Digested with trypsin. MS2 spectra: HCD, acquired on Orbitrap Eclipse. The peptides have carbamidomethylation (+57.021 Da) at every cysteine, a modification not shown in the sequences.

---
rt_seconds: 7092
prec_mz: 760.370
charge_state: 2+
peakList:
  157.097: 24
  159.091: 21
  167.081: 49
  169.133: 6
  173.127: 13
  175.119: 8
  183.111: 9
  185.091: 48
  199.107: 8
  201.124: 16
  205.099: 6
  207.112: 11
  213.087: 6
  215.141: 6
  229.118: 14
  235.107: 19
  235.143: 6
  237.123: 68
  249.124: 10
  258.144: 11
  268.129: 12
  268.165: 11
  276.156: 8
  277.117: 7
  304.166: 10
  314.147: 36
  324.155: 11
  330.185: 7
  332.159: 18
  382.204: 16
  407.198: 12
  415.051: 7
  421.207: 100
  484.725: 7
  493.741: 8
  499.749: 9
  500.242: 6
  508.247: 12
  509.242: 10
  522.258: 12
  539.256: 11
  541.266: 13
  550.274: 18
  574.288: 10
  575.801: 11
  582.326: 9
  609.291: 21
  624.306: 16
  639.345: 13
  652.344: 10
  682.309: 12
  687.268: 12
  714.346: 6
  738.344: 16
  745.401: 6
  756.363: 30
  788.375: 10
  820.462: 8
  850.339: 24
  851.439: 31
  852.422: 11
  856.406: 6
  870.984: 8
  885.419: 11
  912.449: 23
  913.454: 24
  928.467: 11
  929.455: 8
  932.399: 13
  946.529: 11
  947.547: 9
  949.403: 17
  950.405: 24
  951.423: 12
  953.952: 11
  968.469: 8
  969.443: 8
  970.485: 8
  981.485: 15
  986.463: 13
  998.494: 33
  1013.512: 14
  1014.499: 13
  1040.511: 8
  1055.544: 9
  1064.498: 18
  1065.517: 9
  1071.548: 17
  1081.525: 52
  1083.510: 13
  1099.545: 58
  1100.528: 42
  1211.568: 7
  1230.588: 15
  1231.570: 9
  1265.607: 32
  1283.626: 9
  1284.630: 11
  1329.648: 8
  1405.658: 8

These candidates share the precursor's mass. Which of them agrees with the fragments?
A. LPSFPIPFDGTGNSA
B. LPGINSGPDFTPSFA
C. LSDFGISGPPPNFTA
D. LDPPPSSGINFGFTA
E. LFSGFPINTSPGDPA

The answer is B.

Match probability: 99%
Assigned peaks: y4+ = 421.207 | y2+ = 237.123 | b11+ = 1099.545 | b11-H2O+ = 1081.525 | internal PSF-H2O = 314.147 | b10+ = 998.494 | b13-H2O+ = 1265.607 | b9+ = 851.439 | internal PSF = 332.159 | a11+ = 1071.548 | b7+ = 639.345 | y5+ = 522.258 | y3+ = 324.155 | b3+ = 268.165 | b13+ iso1 = 1284.630 | b13+ = 1283.626 | b6+ = 582.326